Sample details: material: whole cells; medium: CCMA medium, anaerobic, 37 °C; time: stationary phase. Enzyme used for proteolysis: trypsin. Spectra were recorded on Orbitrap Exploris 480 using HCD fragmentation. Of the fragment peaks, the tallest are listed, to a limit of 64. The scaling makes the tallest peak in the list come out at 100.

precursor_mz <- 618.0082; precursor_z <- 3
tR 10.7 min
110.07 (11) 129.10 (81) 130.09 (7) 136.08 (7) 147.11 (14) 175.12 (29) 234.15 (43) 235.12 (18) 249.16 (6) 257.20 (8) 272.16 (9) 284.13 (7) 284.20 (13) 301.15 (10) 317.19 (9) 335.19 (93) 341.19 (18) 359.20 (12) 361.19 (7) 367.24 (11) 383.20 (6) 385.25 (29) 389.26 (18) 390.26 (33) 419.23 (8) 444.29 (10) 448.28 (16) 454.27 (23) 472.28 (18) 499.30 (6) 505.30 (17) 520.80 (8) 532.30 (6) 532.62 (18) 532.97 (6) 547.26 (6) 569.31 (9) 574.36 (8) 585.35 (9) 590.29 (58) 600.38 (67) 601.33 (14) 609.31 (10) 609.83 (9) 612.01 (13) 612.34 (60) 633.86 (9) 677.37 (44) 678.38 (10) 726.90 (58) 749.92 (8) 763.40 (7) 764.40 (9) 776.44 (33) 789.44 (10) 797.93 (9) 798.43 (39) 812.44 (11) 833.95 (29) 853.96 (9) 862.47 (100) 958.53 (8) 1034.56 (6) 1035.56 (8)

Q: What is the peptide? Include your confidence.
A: KGDVVSGQIRPPKEGER
Probability: 99%

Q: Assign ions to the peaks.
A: {"y1": 175.12, "b3-NH3": 284.13, "b3": 301.15, "y3": 361.19, "b4-NH3": 383.20, "b5": 499.30, "b10++": 520.80, "y9-H2O++": 532.30, "b11++": 569.31, "precursor-H2O+++": 612.01, "precursor-NH3+++": 612.34, "y11++": 633.86, "y12++": 677.37, "y13++": 726.90, "y14++": 776.44, "y7": 812.44, "y15++": 833.95, "y16-NH3++": 853.96, "y16++": 862.47}

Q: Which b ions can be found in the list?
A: b3, b5, b10 and b11.

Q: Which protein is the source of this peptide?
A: Transcription termination factor Rho (rho, Q72BR3, Nitratidesulfovibrio vulgaris), residues 93 to 109.